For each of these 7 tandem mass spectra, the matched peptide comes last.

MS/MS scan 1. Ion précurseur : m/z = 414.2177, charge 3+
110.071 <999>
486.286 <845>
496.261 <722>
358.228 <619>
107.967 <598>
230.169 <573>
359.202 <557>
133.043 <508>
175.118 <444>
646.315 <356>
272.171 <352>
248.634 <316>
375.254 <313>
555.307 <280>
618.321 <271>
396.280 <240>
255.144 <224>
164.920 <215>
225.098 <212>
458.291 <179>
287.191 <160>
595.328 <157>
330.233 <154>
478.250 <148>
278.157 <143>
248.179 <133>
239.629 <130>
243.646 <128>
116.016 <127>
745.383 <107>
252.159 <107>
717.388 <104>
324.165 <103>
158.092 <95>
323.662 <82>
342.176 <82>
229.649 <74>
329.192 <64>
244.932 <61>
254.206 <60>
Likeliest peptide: [TMT6plex]-GAQC[Carbamidomethyl]VHSPR, 99%
Molecular formula: C48[13C]4H86N17[15N]O15S
Intensity explained: 76%
Cleavages seen: 8 of 8
Precursor neutral mass: 1239.631 Da
Residues the ladder does not order: none
Annotation: 175.118: y1 +R | 272.171: y2 +P | 359.202: y3 +S | 496.261: y4 +H | 248.634: y4²⁺ | 595.328: y5 +V | 287.191: b1 +[TMT6plex]-G | 358.228: b2 +A | 486.286: b3 +Q | 646.315: b4 +C[Carbamidomethyl] | 745.383: b5 +V | 158.092: y1-NH3 | 255.144: y2-NH3 | 342.176: y3-NH3 | 478.250: y4-H2O | 239.629: y4-H2O²⁺ | 330.233: a2 | 458.291: a3 | 618.321: a4 | 717.388: a5 | 225.098: internal HS | 324.165: internal VHS | 110.071: imm(H) | 133.043: imm(C(cam)) | 230.169: whole tag

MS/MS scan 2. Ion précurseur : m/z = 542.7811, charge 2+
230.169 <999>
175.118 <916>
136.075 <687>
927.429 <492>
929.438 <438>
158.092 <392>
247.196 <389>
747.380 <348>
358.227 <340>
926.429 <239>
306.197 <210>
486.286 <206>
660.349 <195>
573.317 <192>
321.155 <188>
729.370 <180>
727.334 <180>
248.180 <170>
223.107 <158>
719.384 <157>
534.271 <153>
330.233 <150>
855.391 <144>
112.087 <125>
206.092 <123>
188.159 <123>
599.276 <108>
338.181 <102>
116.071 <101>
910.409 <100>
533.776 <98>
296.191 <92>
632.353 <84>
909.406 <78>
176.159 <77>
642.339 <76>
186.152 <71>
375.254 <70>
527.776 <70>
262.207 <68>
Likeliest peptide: [TMT6plex]-QQSSSYR, 99%
Molecular formula: C42[13C]4H74N13[15N]O16
Intensity explained: 65%
Cleavages seen: 6 of 6
Source protein: Thyroid hormone receptor interactor 11 (Trip11, B2RY51)
Precursor neutral mass: 1083.548 Da
Residues the ladder does not order: none
Annotation: 175.118: y1 +R | 338.181: y2 +Y | 599.276: y5 +SSS | 727.334: y6 +Q | 358.227: b1 +[TMT6plex]-Q | 486.286: b2 +Q | 573.317: b3 +S | 660.349: b4 +S | 747.380: b5 +S | 158.092: y1-NH3 | 321.155: y2-NH3 | 642.339: b4-H2O | 729.370: b5-H2O | 330.233: a1 | 632.353: a4 | 719.384: a5 | 533.776: p-H2O²⁺ | 534.271: p-NH3²⁺ | 112.087: imm(R-NH3) | 136.075: imm(Y) | 230.169: whole tag

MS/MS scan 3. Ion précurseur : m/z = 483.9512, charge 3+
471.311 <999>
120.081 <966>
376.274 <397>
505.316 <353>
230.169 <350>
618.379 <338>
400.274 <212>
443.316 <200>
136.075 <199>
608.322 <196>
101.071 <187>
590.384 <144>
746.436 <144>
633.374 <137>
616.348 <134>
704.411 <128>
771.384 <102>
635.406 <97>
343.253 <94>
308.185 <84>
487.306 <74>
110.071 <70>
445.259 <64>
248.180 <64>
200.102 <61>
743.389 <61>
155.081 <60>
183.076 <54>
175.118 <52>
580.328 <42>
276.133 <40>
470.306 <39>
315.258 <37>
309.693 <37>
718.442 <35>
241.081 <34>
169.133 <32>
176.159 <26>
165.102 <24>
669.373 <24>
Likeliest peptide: [TMT6plex]-LGAFQAQEK[TMT6plex], 99%
Molecular formula: C60[13C]8H110N14[15N]2O18
Intensity explained: 80%
Cleavages seen: 8 of 8
Source protein: DNA primase small subunit (Prim1, P20664)
Precursor neutral mass: 1448.832 Da
Residues the ladder does not order: none
Annotation: 376.274: y1 +K[TMT6plex] | 505.316: y2 +E | 633.374: y3 +Q | 704.411: y4 +A | 343.253: b1 +[TMT6plex]-L | 400.274: b2 +G | 471.311: b3 +A | 618.379: b4 +F | 746.436: b5 +Q | 487.306: y2-H2O | 616.348: y3-NH3 | 308.185: y3-H2O²⁺ | 315.258: a1 | 443.316: a3 | 590.384: a4 | 718.442: a5 | 200.102: internal QA | 276.133: internal FQ | 101.071: imm(Q) | 120.081: imm(F) | 230.169: whole tag

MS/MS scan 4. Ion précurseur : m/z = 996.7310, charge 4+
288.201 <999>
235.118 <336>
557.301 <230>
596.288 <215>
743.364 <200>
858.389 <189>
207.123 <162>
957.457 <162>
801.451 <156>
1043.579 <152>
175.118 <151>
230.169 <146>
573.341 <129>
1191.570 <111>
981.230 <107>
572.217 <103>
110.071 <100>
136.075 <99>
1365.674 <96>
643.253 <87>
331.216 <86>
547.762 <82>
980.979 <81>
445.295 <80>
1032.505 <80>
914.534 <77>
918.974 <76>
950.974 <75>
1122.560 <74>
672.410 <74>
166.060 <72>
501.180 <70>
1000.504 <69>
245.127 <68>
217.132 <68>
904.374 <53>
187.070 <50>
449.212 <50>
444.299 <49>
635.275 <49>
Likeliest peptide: [TMT6plex]-TLEVEIEPGVRDGM[Oxidation]EYPFIGEGEPHVDGEPGDLR, 99%
Molecular formula: C171[13C]4H268N43[15N]O60S
Intensity explained: 82%
Cleavages seen: 17 of 33
Source protein: DnaJ homolog subfamily B member 11 (Dnajb11, Q99KV1)
Precursor neutral mass: 3982.895 Da
Residues the ladder does not order: P8-E15, P17-E23, G28-E29, P30-D32
Annotation: 175.118: y1 +R | 288.201: y2 +L | 557.301: y5 +PGD | 743.364: y7 +GE | 858.389: y8 +D | 957.457: y9 +V | 547.762: y10²⁺ +H | 1191.570: y11 +P | 596.288: y11²⁺ | 331.216: b1 +[TMT6plex]-T | 444.299: b2 +L | 573.341: b3 +E | 672.410: b4 +V | 801.451: b5 +E | 914.534: b6 +I | 1043.579: b7 +E | 950.974: b15²⁺ | 1032.505: b16²⁺ +Y | 187.070: internal GE | 207.123: internal PH-CO | 217.132: internal PF-CO | 235.118: internal PH | 245.127: internal PF | 449.212: internal PHVD | 635.275: internal PHVDGE | 110.071: imm(H) | 136.075: imm(Y) | 230.169: whole tag

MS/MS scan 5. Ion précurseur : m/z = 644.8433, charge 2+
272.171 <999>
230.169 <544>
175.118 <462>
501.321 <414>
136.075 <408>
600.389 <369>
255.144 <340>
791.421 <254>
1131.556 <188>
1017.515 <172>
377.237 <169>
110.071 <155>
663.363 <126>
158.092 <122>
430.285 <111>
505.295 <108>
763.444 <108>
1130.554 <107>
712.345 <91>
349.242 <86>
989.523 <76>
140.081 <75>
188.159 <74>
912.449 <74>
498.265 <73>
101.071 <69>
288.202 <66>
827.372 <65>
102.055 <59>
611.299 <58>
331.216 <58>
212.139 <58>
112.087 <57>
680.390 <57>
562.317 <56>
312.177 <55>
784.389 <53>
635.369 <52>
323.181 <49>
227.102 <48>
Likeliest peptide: [TMT6plex]-FQGTQPEPR, 99%
Molecular formula: C54[13C]4H90N15[15N]O17
Intensity explained: 61%
Cleavages seen: 7 of 8
Source protein: 3-mercaptopyruvate sulfurtransferase (Mpst, Q99J99)
Precursor neutral mass: 1287.672 Da
Residues the ladder does not order: P6-E7
Annotation: 175.118: y1 +R | 272.171: y2 +P | 498.265: y4 +PE | 784.389: y7 +GTQ | 912.449: y8 +Q | 377.237: b1 +[TMT6plex]-F | 505.295: b2 +Q | 562.317: b3 +G | 663.363: b4 +T | 791.421: b5 +Q | 1017.515: b7 +PE | 158.092: y1-NH3 | 255.144: y2-NH3 | 349.242: a1 | 635.369: a4 | 989.523: a7 | 227.102: internal PE | 101.071: imm(Q) | 102.055: imm(E) | 112.087: imm(R-NH3) | 230.169: whole tag

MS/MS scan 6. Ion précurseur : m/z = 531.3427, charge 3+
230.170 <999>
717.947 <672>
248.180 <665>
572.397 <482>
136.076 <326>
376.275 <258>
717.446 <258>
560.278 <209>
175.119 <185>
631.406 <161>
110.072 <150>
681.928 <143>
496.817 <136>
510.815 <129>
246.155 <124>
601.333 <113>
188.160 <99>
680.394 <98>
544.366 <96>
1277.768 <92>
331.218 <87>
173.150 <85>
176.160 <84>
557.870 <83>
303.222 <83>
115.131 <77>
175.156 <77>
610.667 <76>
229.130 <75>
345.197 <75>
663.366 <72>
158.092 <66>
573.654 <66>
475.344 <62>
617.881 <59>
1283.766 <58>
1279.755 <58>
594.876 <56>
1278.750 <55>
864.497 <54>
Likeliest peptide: [TMT6plex]-TFGQK[TMT6plex]PVK[TMT6plex], 99%
Molecular formula: C66[13C]12H129N14[15N]3O17
Intensity explained: 36%
Cleavages seen: 6 of 7
Source protein: SWI/SNF-related matrix-associated actin-dependent regulator of chromatin subfamily B member 1 (Smarcb1, Q9Z0H3)
Precursor neutral mass: 1591.006 Da
Residues the ladder does not order: G3-Q4
Annotation: 376.275: y1 +K[TMT6plex] | 475.344: y2 +V | 572.397: y3 +P | 557.870: y6²⁺ +GQK[TMT6plex] | 631.406: y7²⁺ +F | 331.218: b1 +[TMT6plex]-T | 663.366: b4 +FGQ | 510.815: b5²⁺ +K[TMT6plex] | 303.222: a1 | 230.170: whole tag

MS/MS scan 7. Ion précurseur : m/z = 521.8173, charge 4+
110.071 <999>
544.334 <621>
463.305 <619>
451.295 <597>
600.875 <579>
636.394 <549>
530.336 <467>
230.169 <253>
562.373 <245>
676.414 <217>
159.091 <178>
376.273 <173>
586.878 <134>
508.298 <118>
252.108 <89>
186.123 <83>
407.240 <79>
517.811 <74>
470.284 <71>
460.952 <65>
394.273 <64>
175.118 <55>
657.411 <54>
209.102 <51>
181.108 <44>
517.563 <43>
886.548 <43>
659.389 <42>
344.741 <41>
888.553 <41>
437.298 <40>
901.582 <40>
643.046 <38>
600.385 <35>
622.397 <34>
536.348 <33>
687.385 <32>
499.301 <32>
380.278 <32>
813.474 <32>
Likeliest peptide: [TMT6plex]-TK[TMT6plex]VNWLAHNVSK[TMT6plex], 99%
Molecular formula: C87[13C]12H161N22[15N]3O23
Intensity explained: 83%
Cleavages seen: 10 of 11
Precursor neutral mass: 2083.240 Da
Residues the ladder does not order: T1-K2
Annotation: 376.273: y1 +K[TMT6plex] | 463.305: y2 +S | 562.373: y3 +V | 676.414: y4 +N | 813.474: y5 +H | 407.240: y5²⁺ | 499.301: y7²⁺ +LA | 344.741: b2²⁺ +[TMT6plex]-TK[TMT6plex] | 394.273: b3²⁺ +V | 901.582: b4 +N | 451.295: b4²⁺ | 544.334: b5²⁺ +W | 600.875: b6²⁺ +L | 636.394: b7²⁺ +A | 470.284: b8³⁺ +H | 508.298: b9³⁺ +N | 659.389: y4-NH3 | 517.563: p-NH3⁴⁺ | 181.108: internal AH-CO | 209.102: internal AH | 252.108: internal HN | 110.071: imm(H) | 159.091: imm(W) | 230.169: whole tag | 517.811: p-NH3⁴⁺+i

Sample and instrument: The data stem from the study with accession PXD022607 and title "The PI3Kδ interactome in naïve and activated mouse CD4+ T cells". Sample species: Mus musculus. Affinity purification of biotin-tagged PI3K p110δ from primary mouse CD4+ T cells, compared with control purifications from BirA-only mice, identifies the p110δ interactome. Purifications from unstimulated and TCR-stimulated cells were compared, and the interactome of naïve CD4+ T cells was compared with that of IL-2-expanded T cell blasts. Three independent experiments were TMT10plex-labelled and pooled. Experimental condition: material: CD4+ T cell blasts; extract: streptavidin affinity purification; mixed: p110δ-AviTag vs control pull-down, unstimulated vs TCR-stimulated. Digestion enzyme: trypsin. Fragmentation was carried out by HCD, with Q Exactive Plus as the instrument.